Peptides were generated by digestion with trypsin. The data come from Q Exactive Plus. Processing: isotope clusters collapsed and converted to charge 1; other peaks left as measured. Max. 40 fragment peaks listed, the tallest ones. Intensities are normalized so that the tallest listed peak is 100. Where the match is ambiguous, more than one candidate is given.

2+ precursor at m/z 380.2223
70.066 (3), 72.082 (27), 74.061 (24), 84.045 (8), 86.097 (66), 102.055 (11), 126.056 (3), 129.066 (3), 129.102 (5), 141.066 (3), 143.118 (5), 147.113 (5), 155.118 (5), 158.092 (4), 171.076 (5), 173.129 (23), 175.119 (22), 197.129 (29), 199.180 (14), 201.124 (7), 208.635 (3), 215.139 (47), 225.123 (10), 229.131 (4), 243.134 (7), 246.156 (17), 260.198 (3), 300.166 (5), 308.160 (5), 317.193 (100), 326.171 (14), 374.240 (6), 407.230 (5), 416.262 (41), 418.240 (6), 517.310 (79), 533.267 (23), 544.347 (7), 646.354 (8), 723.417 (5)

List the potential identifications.
ELTVAAR (almost certain)

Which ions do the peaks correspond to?
y1 +R at 175.119, y2 +A at 246.156, y3 +A at 317.193, y4 +V at 416.262, y4 2+ at 208.635, y5 +T at 517.310, b2 +EL at 243.134, y1-NH3 at 158.092, y2-NH3 at 229.131, y3-NH3 at 300.166, b2-H2O at 225.123, b3-H2O at 326.171, a1 at 102.055, a2 at 215.139, int(TV-CO) at 173.129, int(TV) at 201.124, Imm-V at 72.082, Imm-T at 74.061, Imm-E-H2O at 84.045, Imm-L/I at 86.097

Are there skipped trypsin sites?
It has none.

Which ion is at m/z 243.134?
The m/z 243.134 peak is b2, meaning the first 2 residues (EL), charge 1+.